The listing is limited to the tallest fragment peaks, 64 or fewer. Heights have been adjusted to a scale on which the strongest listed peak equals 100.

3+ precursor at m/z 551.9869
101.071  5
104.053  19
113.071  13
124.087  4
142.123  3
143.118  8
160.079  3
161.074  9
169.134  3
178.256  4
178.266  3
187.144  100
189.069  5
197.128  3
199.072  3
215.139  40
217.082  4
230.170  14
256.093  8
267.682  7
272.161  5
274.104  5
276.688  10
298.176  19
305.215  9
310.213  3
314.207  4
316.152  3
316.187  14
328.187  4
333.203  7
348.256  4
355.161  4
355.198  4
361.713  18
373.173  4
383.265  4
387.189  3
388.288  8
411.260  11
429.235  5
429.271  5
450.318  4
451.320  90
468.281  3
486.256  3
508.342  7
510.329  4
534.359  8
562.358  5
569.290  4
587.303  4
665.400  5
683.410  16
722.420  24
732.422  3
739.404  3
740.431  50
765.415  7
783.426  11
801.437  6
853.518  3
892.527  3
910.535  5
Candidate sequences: {"TLTIVDTGIGMTK(+304.21)": "low, 50%", "TLTLVDTGIGMTK(+304.21)": "low, 50%"}
The sequence fits with Ile and with Leu.
Peaks accounted for (best match):
ion	m/z
imm. M	104.05
internal GM-CO	161.07
a2+	187.14
internal GM	189.07
b2-H2O+	197.13
internal DT-H2O	199.07
b2+	215.14
internal DT	217.08
internal DTG-H2O	256.09
y2-H2O++	267.68
internal TGI	272.16
internal DTG	274.10
y2++	276.69
b3-H2O+	298.18
tag ion	305.22
internal TIV	314.21
internal VDT	316.15
b3+	316.19
internal IVD	328.19
y3-H2O++	333.20
y4-H2O++	361.71
internal VDTG	373.17
internal DTGI	387.19
b4-H2O+	411.26
internal TIVD	429.24
b4+	429.27
y1+	451.32
b5-H2O+	510.33
y2-H2O+	534.36
y3-H2O+	665.40
y3+	683.41
y4-H2O+	722.42
y4+	740.43
b8-H2O+	783.43
b8+	801.44
y5+	853.52
y6-H2O+	892.53
y6+	910.54

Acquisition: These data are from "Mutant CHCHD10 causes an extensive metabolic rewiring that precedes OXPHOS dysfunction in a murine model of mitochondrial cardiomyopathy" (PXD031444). Source organism: Mus musculus. Recorded for this sample: material: heart. The peptides come from proteins digested with trypsin. Recorded with HCD fragmentation (instrument: Orbitrap Fusion Lumos).